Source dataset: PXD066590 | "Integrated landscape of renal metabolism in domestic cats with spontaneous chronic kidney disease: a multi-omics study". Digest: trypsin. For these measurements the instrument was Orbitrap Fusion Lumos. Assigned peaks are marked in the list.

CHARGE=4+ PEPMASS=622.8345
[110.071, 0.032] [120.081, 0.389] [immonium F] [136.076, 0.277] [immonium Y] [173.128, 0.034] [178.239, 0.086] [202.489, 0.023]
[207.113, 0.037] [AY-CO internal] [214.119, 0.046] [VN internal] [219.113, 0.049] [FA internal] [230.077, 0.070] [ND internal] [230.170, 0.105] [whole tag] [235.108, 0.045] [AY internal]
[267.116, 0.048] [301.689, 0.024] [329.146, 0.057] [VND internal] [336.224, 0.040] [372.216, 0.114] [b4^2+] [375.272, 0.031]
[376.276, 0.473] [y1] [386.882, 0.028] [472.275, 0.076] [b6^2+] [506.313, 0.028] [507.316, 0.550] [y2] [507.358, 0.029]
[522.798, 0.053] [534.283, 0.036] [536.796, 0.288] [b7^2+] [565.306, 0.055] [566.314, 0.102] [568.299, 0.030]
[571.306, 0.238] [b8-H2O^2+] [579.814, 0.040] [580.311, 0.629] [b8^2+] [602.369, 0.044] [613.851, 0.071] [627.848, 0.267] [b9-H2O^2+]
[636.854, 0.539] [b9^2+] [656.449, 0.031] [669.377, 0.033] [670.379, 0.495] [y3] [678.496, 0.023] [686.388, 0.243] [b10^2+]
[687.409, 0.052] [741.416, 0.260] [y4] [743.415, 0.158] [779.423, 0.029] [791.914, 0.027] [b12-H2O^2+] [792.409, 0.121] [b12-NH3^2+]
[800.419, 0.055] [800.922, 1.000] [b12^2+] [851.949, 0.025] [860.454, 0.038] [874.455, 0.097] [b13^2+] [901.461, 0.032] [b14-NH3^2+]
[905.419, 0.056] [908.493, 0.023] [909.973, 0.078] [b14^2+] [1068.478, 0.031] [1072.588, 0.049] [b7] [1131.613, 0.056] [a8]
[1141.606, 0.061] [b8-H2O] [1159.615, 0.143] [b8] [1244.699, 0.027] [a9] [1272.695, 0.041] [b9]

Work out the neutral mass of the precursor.
Subtract 1.00728 from the m/z and multiply the result by 4: 2487.309 Da.

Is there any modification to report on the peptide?
Yes, specifically a TMT 6/10/11-plex tag on the N-terminus and a TMT 6/10/11-plex tag on K17.

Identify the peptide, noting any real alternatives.
[+229.1629]-RLEDLSESIVNDFAYMK[+229.1629], probability 99%